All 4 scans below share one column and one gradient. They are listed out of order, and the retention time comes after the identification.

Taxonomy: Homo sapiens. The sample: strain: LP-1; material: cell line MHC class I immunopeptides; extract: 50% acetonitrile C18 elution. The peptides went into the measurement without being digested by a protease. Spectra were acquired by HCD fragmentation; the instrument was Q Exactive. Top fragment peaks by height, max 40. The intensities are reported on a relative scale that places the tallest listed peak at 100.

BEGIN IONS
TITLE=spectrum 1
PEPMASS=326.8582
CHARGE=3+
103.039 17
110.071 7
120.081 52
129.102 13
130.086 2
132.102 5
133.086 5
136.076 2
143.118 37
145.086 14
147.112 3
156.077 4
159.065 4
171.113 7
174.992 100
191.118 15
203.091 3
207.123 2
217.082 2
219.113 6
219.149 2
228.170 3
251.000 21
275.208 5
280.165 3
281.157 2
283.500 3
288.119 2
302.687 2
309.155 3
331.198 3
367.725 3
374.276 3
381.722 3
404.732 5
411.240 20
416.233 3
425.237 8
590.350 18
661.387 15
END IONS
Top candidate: AVFASEVKK - confident, 99%
Assigned peaks:
120.081  F immonium
129.102  y1-H2O
130.086  y1-NH3
143.118  a2
147.112  y1
171.113  b2
275.208  y2
288.119  ASE internal
331.198  y6++
374.276  y3
404.732  y7++
590.350  y5
661.387  y6
Retention time: 14.6 min

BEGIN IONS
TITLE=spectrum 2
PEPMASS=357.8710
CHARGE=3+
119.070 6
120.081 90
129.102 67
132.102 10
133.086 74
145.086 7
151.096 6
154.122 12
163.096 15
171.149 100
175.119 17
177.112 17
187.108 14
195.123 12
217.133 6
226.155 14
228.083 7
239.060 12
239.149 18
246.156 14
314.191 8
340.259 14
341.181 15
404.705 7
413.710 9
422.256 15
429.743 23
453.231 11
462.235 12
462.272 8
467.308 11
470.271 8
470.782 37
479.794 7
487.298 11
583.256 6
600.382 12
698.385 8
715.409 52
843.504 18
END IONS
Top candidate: MPKDIQLAR - confident, 99%
Assigned peaks:
175.119  y1
246.156  y2
314.191  y8+++
341.181  PKD internal
422.256  y7++
462.272  y8-NH3++
470.271  y4-NH3
470.782  y8++
487.298  y4
600.382  y5
698.385  y6-NH3
715.409  y6
843.504  y7
Retention time: 27.2 min

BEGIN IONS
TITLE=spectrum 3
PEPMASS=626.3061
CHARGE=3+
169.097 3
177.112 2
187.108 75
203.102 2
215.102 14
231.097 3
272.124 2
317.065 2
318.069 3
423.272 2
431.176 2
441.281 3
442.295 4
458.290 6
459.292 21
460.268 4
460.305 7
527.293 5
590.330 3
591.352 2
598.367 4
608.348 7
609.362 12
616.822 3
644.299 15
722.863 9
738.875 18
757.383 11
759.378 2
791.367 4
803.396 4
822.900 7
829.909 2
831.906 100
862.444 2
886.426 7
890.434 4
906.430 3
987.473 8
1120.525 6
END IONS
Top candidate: DVGEYRAVTELGRPDAE - confident, 99%
Assigned peaks:
187.108  a2
203.102  TE-CO internal
215.102  b2
231.097  TE internal
272.124  b3
431.176  y4
644.299  y6
738.875  y13++
757.383  y7
791.367  b7
803.396  y14++
822.900  y15-H2O++
829.909  b15++
831.906  y15++
862.444  a8
886.426  y8
890.434  b8
987.473  y9
1120.525  b10
Retention time: 49.9 min

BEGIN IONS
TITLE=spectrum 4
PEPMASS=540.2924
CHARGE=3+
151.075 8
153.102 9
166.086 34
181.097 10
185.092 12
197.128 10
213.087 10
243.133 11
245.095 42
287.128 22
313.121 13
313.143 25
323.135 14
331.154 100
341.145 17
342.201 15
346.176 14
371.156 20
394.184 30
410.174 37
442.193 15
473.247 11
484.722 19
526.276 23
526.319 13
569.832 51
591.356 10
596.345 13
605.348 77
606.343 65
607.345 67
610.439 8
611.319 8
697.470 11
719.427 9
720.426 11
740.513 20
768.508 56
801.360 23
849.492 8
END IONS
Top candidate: KRVIISAPSADAPM(ox)F - confident, 99%
Assigned peaks:
166.086  y1
313.121  y2
346.176  y3-CH4SO
371.156  PSAD internal
410.174  y3
442.193  PSADA internal
569.832  b11++
596.345  b12-H2O++
605.348  b12++
610.439  b5
697.470  b6
740.513  a7
768.508  b7
Retention time: 50.5 min